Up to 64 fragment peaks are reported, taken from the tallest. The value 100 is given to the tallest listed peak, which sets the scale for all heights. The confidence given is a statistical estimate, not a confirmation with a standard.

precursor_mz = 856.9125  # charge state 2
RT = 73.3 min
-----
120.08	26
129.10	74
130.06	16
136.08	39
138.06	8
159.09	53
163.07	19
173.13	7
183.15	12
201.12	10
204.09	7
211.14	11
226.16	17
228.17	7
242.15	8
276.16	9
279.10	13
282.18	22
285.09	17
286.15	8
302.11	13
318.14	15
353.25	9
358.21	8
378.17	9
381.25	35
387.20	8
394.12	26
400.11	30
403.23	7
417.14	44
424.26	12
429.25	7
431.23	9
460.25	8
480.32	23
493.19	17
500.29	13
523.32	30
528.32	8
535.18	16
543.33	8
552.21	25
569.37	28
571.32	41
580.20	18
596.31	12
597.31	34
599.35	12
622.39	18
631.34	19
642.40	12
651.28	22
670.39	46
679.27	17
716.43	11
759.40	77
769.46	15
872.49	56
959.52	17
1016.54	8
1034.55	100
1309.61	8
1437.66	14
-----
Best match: WDDYVPKLYEQLSG
ID confidence: 0.99
Modifications: none | Chemical formula: C80H113N17O25 | Monoisotopic mass: 1711.8094 Da | Mass error: +0.6 ppm | Explained intensity: 40% | Cleavages seen: 7 of 13 | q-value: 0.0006 | Source protein: Phosphatidylethanolamine-binding protein 1 (PEBP1, P30086) | Taxon: Homo sapiens | Observed mass: 1711.810 Da
Matched peaks: y2 163.07, y3 276.16, y9 1034.55, b2 302.11, b3 417.14, b4 580.20, b5 679.27, b10 1309.61, b11 1437.66, y9-H2O 1016.54, a4 552.21, a5 651.28, DYV internal 378.17, DDY internal 394.12, DDYV internal 493.19, PKLYE internal 631.34, PKLYEQ internal 759.40, immonium Y 136.08, immonium W 159.09

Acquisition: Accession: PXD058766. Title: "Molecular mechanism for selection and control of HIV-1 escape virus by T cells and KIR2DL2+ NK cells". Species in the dataset: Homo sapiens and Human immunodeficiency virus 1. Take into account that no protease digestion was applied to these peptides. For these measurements the instrument was Q Exactive HF.